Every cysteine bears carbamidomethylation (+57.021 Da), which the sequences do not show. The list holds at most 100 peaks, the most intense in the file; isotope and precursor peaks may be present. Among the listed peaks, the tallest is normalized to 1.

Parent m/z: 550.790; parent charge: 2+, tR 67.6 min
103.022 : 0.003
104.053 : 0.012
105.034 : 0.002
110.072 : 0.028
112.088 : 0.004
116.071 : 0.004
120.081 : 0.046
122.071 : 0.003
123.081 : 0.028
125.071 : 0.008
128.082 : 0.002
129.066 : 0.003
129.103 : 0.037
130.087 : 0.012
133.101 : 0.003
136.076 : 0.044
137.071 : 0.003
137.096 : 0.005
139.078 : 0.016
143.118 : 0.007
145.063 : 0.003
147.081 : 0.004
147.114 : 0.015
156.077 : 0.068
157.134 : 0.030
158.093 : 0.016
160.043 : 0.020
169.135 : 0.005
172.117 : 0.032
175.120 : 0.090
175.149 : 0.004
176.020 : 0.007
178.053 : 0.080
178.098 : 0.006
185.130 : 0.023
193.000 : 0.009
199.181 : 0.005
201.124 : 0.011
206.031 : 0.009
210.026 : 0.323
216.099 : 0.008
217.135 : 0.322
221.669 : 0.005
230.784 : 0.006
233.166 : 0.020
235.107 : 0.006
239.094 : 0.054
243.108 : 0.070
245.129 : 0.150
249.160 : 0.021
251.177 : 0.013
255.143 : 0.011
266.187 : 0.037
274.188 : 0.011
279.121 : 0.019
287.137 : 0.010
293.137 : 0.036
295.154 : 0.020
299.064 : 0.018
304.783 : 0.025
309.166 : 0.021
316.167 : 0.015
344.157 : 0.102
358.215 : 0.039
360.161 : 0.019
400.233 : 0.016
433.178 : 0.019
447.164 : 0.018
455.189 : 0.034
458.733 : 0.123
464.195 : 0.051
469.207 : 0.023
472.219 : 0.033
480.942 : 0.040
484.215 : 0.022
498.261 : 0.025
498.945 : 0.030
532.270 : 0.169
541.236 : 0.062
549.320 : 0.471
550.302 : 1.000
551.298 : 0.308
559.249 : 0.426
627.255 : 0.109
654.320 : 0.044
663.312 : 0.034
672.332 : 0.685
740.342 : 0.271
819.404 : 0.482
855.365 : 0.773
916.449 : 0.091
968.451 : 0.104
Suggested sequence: LAPFLSQTSH (prob. 0.99)
Chemical formula: C50H77N13O15; Calculated monoisotopic mass: 1099.5662 Da; Share of listed intensity explained: 38%; Bond coverage: 8 of 9; Source protein: Betaine lipid synthase (BTA1, Q6DN05); Protein positions: 385-394; Taxon: Chlamydomonas reinhardtii; Neutral mass: 1099.565 Da
Explained peaks: 110.072 (immonium H) | 120.081 (immonium F) | 156.077 (y1) | 157.134 (a2) | 185.130 (b2) | 201.124 (internal LS) | 216.099 (internal SQ) | 217.135 (internal PF-CO) | 243.108 (y2) | 245.129 (internal PF) | 316.167 (internal APF) | 344.157 (y3) | 358.215 (internal PFL) | 455.189 (y4-NH3) | 458.733 (y8²⁺) | 472.219 (y4) | 541.236 (y5-H2O) | 559.249 (y5) | 654.320 (y6-H2O) | 672.332 (y6) | 819.404 (y7) | 916.449 (y8)

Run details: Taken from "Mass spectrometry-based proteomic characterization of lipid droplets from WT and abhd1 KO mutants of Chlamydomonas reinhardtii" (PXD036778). The sample was taken from Chlamydomonas reinhardtii. Cleavage enzyme: trypsin. The mass spectrometer was Q Exactive HF.